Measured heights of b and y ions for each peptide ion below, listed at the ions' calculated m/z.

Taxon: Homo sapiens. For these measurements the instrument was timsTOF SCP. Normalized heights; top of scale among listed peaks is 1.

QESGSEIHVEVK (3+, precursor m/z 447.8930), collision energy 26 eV
246.181 -> 0.618 <y(2)>
375.224 -> 0.691 <y(3)>
470.759 -> 0.522 <y(8) 2+>
474.292 -> 0.713 <y(4)>
499.269 -> 0.868 <y(9) 2+>
542.785 -> 1.000 <y(10) 2+>
598.283 -> 0.654 <b(11) 2+>
607.307 -> 0.493 <y(11) 2+>
611.351 -> 0.243 <y(5)>
618.237 -> 0.397 <b(6)>
724.435 -> 0.382 <y(6)>
940.510 -> 0.360 <y(8)>
997.531 -> 0.316 <y(9)>

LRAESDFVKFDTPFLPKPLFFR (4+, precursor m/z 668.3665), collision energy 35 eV
340.200 -> 0.586 <y(5) 2+>
452.774 -> 0.822 <y(7) 2+>
459.738 -> 0.609 <b(8) 2+>
469.256 -> 0.632 <y(3)>
470.272 -> 0.540 <b(4)>
509.316 -> 0.523 <y(8) 2+>
582.340 -> 0.581 <y(4)>
597.319 -> 0.506 <b(10) 2+>
631.376 -> 0.391 <y(10) 2+>
654.833 -> 0.368 <b(11) 2+>
672.331 -> 0.489 <b(6)>
679.393 -> 0.529 <y(5)>
681.900 -> 0.644 <y(11) 2+>
705.357 -> 1.000 <b(12) 2+>
739.414 -> 0.506 <y(12) 2+>
753.883 -> 0.816 <b(13) 2+>
807.488 -> 0.155 <y(6)>
812.948 -> 0.512 <y(13) 2+>
819.400 -> 0.276 <b(7)>
827.417 -> 0.512 <b(14) 2+>
876.995 -> 0.408 <y(14) 2+>
883.959 -> 0.644 <b(15) 2+>
904.540 -> 0.190 <y(7)>
918.468 -> 0.414 <b(8)>
1046.563 -> 0.161 <b(9)>

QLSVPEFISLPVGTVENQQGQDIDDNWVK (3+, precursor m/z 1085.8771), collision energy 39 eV
242.150 -> 0.744 <b(2)>
432.261 -> 0.863 <y(3)>
546.303 -> 0.649 <y(4)>
844.879 -> 0.991 <y(14) 2+>
889.441 -> 0.564 <y(7)>
894.413 -> 1.000 <y(15) 2+>
1071.509 -> 0.615 <y(19) 2+>